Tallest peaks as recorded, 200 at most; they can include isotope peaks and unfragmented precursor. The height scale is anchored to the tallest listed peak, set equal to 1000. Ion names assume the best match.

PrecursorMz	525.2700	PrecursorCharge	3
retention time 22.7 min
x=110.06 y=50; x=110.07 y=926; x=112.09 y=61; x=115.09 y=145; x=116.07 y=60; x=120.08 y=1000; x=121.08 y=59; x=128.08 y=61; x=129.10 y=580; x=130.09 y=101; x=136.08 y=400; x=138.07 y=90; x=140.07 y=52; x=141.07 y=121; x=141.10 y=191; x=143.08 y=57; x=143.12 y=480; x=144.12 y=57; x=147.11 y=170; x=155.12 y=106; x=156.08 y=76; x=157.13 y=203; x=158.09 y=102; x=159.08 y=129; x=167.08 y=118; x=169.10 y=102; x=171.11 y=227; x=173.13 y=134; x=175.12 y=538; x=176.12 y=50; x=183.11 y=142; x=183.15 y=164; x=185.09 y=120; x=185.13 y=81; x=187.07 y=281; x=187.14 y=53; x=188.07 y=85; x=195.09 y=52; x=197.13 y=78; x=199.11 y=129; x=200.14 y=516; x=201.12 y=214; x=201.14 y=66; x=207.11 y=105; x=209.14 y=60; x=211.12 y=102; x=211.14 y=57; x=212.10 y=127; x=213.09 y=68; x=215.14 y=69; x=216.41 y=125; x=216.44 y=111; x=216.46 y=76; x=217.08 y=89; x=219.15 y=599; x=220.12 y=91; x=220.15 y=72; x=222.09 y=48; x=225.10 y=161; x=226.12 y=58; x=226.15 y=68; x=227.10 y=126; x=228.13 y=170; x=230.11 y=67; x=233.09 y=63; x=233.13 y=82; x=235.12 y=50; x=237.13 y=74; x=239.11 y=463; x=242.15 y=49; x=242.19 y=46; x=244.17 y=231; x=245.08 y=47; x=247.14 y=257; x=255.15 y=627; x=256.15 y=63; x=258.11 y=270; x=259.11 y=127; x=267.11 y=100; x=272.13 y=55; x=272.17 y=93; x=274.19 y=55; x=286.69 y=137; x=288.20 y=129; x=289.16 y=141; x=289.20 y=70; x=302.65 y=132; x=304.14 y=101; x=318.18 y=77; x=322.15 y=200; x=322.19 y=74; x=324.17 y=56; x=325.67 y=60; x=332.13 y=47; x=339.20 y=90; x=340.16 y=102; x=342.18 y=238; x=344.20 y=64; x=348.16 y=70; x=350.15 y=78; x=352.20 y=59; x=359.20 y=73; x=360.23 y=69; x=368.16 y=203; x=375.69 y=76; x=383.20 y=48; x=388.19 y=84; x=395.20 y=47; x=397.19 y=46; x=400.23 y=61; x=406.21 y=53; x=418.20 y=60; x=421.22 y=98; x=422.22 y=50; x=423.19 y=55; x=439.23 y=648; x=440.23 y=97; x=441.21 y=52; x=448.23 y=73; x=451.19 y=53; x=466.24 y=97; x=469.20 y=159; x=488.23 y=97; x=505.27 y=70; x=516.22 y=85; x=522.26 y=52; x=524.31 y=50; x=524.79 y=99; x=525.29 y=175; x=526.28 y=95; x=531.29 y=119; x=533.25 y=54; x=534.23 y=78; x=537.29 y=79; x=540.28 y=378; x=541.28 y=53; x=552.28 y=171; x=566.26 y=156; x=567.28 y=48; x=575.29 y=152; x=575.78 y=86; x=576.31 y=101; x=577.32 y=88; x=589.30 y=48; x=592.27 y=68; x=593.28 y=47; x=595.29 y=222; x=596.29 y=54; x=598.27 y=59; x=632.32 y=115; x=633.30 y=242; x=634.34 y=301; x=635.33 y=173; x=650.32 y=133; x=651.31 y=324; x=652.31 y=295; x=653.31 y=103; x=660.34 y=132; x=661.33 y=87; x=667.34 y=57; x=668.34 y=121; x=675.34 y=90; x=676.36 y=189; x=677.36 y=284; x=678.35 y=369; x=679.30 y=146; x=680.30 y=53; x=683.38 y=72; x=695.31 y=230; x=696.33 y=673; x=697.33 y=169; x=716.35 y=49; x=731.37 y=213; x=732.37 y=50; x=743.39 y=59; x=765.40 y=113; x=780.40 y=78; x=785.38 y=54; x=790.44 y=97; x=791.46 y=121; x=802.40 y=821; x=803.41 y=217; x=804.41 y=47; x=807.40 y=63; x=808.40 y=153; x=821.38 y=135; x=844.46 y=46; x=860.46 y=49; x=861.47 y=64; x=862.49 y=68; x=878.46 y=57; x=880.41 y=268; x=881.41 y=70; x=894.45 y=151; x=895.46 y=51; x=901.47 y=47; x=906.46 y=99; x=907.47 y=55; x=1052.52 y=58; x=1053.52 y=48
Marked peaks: imm H at 110.07 | b(6) at 696.33 | y(4) at 439.23 | y(2) at 255.15 | a(2) at 200.14 | y(5) at 540.28 | y(6)-NH3 at 651.31 | y(3) at 342.18 | b(5) at 595.29 | THE internal at 368.16 | PSH internal at 322.15 | b(2) at 228.13 | b(6) isotope at 697.33 | THET internal at 469.20 | b(6)-NH3 at 679.30 | y(6)-H2O at 650.32 | b(12)++ at 660.34 | y(6) at 668.34 | b(6)-NH3++ at 340.16 | PSH-H2O internal at 304.14 | b(8) at 906.46 | y(4)-H2O at 421.22 | b(4) at 466.24 | y(4) isotope at 440.23 | y(4)++ at 220.12 | PLQ internal at 339.20 | b(7)-H2O++ at 388.19 | THE-H2O internal at 350.15 | y(2)-H2O at 237.13 | b(4)-H2O at 448.23 | a(2) isotope at 201.14 | y(2) isotope at 256.15 | y(6)-H2O++ at 325.67 | y(8) at 878.46 | y(3)-H2O at 324.17 | b(8) isotope at 907.47 | b(5) isotope at 596.29 | y(5) isotope at 541.28 | b(6)-NH3 isotope at 680.30 | y(5)-H2O at 522.26 | y(4)-H2O isotope at 422.22 | y(8)-H2O at 860.46 | b(7)++ at 397.19
ID: NITHETPLQTPSHV (almost certain, 99%)
Mods: none; Elemental formula: C68H108N20O23; Monoisotopic mass: 1572.7896 Da; Precursor error: -0.9 ppm; Matched intensity: 28%; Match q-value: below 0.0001; Organism: Echinococcus multilocularis; Precursor neutral mass: 1572.788 Da; Residues whose order the peaks leave open: N1-I2, T3-H4, H13-V14

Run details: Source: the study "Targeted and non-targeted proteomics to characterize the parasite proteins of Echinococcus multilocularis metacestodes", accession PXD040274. Taxonomy: Echinococcus multilocularis. Conditions of this sample: material: metacestode vesicle tissue; method: nanoLC C18, Q Exactive, data-dependent label-free. The protein sample was treated with trypsin for digestion. Fragmentation = HCD.